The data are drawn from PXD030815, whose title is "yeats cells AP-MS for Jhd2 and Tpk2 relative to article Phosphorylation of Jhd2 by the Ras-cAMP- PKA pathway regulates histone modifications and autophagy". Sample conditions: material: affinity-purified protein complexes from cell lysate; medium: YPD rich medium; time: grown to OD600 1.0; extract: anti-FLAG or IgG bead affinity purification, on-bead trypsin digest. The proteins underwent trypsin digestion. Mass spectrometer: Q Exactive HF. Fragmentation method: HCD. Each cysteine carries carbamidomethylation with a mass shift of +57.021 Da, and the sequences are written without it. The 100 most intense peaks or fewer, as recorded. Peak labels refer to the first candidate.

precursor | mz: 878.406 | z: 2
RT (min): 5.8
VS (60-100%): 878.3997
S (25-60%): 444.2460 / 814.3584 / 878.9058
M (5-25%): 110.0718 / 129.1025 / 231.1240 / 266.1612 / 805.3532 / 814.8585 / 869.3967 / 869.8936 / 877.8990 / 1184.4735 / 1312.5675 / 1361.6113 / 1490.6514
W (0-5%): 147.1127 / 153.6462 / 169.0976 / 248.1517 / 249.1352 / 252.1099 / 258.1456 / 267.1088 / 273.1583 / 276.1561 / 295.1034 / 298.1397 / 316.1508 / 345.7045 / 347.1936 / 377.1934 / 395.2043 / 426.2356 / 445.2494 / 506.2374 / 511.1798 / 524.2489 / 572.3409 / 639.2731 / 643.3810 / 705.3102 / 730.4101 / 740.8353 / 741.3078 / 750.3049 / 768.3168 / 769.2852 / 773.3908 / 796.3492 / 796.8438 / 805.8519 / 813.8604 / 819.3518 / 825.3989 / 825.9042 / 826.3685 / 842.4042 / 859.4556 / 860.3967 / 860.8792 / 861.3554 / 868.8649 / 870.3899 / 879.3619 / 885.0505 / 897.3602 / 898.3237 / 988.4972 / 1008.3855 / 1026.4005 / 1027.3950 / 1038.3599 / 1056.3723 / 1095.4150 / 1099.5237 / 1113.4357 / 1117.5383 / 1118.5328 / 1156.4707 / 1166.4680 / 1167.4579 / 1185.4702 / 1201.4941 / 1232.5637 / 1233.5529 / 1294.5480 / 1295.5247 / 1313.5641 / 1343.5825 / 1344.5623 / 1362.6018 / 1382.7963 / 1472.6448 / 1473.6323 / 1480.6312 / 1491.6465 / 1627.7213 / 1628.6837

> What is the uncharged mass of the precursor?
The m/z less the proton mass (1.00728), all multiplied by 2, is 1754.797 Da.

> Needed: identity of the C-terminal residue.
Lysine, K.

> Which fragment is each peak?
* 147.11 = y1 +K
* 276.16 = y2 +E
* 347.19 = y3 +A
* 444.25 = y4 +P
* 572.34 = y5 +K
* 643.38 = y6 +A
* 730.41 = y7 +S
* 859.46 = y8 +E
* 988.50 = y9 +E
* 1117.54 = y10 +E
* 1232.56 = y11 +D
* 1361.61 = y12 +E
* 1490.65 = y13 +E
* 1627.72 = y14 +H
* 814.36 = y14²⁺
* 266.16 = b2 +KH
* 395.20 = b3 +E
* 524.25 = b4 +E
* 639.27 = b5 +D
* 768.32 = b6 +E
* 897.36 = b7 +E
* 1026.40 = b8 +E
* 1113.44 = b9 +S
* 1184.47 = b10 +A
* 1312.57 = b11 +K
* 705.31 = b12²⁺ +P
* 740.84 = b13²⁺ +A
* 805.35 = b14²⁺ +E
* 129.10 = y1-H2O
* 258.15 = y2-H2O
* 426.24 = y4-H2O
* 1099.52 = y10-H2O
* 1472.64 = y13-H2O
* 248.15 = b2-H2O
* 249.14 = b2-NH3
* 377.19 = b3-H2O
* 506.24 = b4-H2O
* 750.30 = b6-H2O
* 1008.39 = b8-H2O
* 1095.42 = b9-H2O
* 1166.47 = b10-H2O
* 1294.55 = b11-H2O
* 796.35 = b14-H2O²⁺
* 1156.47 = a10
* 869.40 = precursor-H2O²⁺
* 169.10 = internal-PA
* 267.11 = internal-HE
* 298.14 = internal-PAE
* 511.18 = internal-HEED
* 110.07 = imm H
* 445.25 = y4+i
* 796.84 = b14-H2O²⁺+i
* 805.85 = b14²⁺+i
* 814.86 = y14²⁺+i
* 869.89 = precursor-H2O²⁺+i
* 870.39 = precursor-H2O²⁺+2i
* 1027.40 = b8+i
* 1118.53 = y10+i
* 1185.47 = b10+i
* 1313.56 = b11+i
* 1491.65 = y13+i

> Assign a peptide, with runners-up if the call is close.
  KHEEDEEESAKPAEK, confident, 99%

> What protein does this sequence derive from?
FK506-binding protein 4 (FPR4, Q06205), residues 244 to 258.